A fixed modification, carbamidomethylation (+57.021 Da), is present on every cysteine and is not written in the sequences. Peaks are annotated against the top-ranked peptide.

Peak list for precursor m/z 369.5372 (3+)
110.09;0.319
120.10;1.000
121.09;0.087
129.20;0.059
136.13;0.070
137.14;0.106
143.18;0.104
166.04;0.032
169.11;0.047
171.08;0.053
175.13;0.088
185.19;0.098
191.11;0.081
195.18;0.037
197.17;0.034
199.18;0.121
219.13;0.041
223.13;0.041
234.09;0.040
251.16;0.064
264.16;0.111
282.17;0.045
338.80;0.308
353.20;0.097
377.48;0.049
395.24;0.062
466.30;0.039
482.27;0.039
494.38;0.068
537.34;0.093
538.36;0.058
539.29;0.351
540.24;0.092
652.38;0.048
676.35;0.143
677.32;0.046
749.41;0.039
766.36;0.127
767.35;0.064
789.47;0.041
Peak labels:
mz,ion
110.09,imm. H
120.10,imm. F
185.19,y_1
191.11,a_2
219.13,b_2
264.16,y_2-H2O or y_7³⁺
282.17,y_2
338.80,y_6²⁺
353.20,y_3
395.24,y_7²⁺
482.27,y_4
539.29,y_5
540.24,y_5 M+1
676.35,y_6
677.32,y_6 M+1
789.47,y_7
Likeliest peptide: FAVLHGEAPR(+10)
Reliability: firm, 99%
Mods: a heavy SILAC label on R10; Theoretical neutral mass: 1105.5908 Da; Precursor error: -0.9 ppm; Bonds covered: 8 of 9; From protein: Eukaryotic translation initiation factor 3 subunit B (EIF3B, P55884); Measured neutral mass: 1105.590 Da

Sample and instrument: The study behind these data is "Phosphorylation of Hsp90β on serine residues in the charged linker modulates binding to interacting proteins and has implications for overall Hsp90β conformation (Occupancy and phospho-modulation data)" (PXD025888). The specimen is from Homo sapiens. Instrument | Orbitrap Fusion. Low-resolution MS/MS; allow 0.5 m/z on fragment masses.